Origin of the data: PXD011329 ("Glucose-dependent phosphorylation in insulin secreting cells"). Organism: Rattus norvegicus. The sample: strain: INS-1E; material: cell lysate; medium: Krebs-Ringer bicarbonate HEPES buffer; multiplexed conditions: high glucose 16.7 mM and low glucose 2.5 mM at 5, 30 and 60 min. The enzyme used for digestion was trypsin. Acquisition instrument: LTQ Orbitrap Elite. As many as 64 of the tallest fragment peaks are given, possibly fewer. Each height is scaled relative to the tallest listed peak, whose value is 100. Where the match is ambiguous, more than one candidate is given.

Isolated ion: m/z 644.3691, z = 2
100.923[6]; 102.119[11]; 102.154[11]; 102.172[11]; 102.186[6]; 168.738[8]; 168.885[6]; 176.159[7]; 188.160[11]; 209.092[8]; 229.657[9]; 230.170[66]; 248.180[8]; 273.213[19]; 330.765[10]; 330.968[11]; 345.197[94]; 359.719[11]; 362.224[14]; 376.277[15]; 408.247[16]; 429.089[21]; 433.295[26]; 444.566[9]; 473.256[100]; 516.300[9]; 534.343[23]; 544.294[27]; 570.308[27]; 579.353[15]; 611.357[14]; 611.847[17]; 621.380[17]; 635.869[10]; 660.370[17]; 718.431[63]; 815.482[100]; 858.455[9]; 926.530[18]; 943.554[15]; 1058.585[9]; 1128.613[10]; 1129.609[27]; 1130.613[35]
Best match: [TMT6plex]-DQPPSTGK[TMT6plex]
Match probability: 99%
Formula: C50[13C]8H96N12[15N]2O18; Calculated mass: 1286.7236 Da; Explained intensity: 59%; Bonds covered: 7 of 7; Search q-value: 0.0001; Protein: Myb-binding protein 1A (Mybbp1a, O35821); Position in protein: 1217-1224; Species: Rattus norvegicus; Neutral mass: 1286.724 Da
Labelled peaks: 230.17 (intact tag), 345.20 (b1+), 359.72 (y5++), 376.28 (y1+), 408.25 (y6++), 433.30 (y2+), 473.26 (b2+), 534.34 (y3+), 570.31 (b3+), 621.38 (y4+), 718.43 (y5+), 815.48 (y6+), 943.55 (y7+)